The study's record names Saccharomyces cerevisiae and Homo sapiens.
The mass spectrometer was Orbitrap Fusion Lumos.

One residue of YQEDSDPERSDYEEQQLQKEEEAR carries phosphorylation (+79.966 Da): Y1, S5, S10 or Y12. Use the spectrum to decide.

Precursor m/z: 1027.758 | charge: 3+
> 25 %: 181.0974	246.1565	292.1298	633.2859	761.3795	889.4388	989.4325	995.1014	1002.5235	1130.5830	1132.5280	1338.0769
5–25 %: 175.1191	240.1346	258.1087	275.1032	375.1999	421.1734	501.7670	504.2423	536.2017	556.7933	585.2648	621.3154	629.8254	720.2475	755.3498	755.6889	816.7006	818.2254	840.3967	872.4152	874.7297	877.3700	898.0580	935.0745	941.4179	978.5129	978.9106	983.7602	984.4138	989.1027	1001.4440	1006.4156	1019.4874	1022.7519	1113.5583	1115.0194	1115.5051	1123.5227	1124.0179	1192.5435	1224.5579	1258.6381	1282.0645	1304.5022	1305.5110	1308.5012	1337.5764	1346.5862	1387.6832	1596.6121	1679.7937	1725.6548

The modification is assigned to S5: YQEDS(ph)DPERSDYEEQQLQKEEEAR. b2 at 292.1298, b3 at 421.1734 and b4 at 536.2017 will fit S5 but will not fit Y1. The evidence from b6 at 818.2254, y16++ at 1019.4874 and y18++ at 1132.5280 fits S5 and not S10. Putting the modification on S5 matches b6 at 818.2254, y13++ at 840.3967 and y18++ at 1132.5280; putting it on Y12 does not.

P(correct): 99%
Explained peaks: 175.1191 [y1]; 246.1565 [y2]; 375.1999 [y3]; 504.2423 [y4]; 633.2859 [y5]; 761.3795 [y6]; 889.4388 [y7]; 1002.5235 [y8]; 501.7670 [y8++]; 1130.5830 [y9]; 1258.6381 [y10]; 629.8254 [y10++]; 1387.6832 [y11]; 1679.7937 [y13]; 840.3967 [y13++]; 1019.4874 [y16++]; 1132.5280 [y18++]; 292.1298 [b2]; 421.1734 [b3]; 536.2017 [b4]; 818.2254 [b6]; 872.4152 [y7-NH3]; 1113.5583 [y9-NH3]; 556.7933 [y9-H2O++]; 621.3154 [y10-NH3++]; 1123.5227 [y18-H2O++]; 1124.0179 [y18-NH3++]; 1224.5579 [y20-H3PO4++]; 1282.0645 [y21-H3PO4++]; 1346.5862 [y22-H3PO4++]; 275.1032 [b2-NH3]; 720.2475 [b6-H3PO4]; 1304.5022 [b11-H3PO4]; 1596.6121 [b13-H3PO4]; 1725.6548 [b14-H3PO4]; 995.1014 [precursor-H3PO4+++]; 258.1087 [QE internal]; 585.2648 [PERSD internal]; 1305.5110 [b11-H3PO4 13C]